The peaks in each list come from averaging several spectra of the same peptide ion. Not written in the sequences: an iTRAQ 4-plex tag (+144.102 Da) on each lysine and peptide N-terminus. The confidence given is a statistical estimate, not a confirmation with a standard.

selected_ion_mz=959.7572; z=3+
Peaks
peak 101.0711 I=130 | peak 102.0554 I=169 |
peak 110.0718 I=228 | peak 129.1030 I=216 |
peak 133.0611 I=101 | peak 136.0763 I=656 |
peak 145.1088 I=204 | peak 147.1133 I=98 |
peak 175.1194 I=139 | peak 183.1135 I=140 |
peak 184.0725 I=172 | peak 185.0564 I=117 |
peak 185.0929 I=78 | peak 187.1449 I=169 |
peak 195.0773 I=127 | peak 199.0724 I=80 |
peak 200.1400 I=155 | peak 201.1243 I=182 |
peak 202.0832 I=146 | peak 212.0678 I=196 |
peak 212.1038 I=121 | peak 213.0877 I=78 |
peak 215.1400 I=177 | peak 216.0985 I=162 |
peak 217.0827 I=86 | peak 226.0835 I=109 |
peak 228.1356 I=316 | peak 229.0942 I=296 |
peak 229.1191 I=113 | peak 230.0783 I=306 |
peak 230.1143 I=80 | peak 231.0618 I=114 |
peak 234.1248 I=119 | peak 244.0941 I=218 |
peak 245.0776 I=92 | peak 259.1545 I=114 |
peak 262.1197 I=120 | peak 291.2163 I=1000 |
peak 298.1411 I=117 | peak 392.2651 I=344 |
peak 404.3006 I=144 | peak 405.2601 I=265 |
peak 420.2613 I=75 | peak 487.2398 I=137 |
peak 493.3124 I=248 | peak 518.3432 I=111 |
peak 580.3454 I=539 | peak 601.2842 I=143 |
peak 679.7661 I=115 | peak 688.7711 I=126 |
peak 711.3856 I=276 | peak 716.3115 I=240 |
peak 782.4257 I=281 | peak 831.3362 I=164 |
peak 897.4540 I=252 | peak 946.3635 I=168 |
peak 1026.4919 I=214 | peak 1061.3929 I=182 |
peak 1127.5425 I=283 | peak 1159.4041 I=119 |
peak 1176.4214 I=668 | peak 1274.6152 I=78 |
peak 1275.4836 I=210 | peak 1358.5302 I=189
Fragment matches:
291.22  y1 +K
392.27  y2 +T
493.31  y3 +T
580.35  y4 +S
711.39  y5 +M
782.43  y6 +A
897.45  y7 +D
1026.49  y8 +E
1127.54  y9 +T
1274.62  y10 +F
259.15  b1 +N
487.24  b3 +NN
601.28  b4 +N
716.31  b5 +D
831.34  b6 +D
946.36  b7 +D
1061.39  b8 +D
1176.42  b9 +D
1275.48  b10 +V
1159.40  b9-17
1358.53  b11-18
183.11  VT-18 internal
187.14  TL-28 internal
200.14  LN-28 internal
201.12  VT internal
202.08  ND-28 internal
215.14  TL internal
217.08  ED-28 internal
228.14  LN internal
229.09  NN internal
230.08  ND internal
231.06  DD internal
234.12  NF-28 internal
245.08  ED internal
262.12  NF internal
102.06  imm(E)
145.11  tag ion
Likeliest peptide: NNNNDDDDDVTLNFTEDAMSTTK (prob. 0.99)
Chemical formula: C110[13C]6H181N31[15N]2O50S; Calculated monoisotopic mass: 2876.2498 Da; Bonds covered: 19 of 22; Residues the ladder does not order: T11-N13

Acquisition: Sample: Plasmodium falciparum. The peptide ions were fragmented by HCD.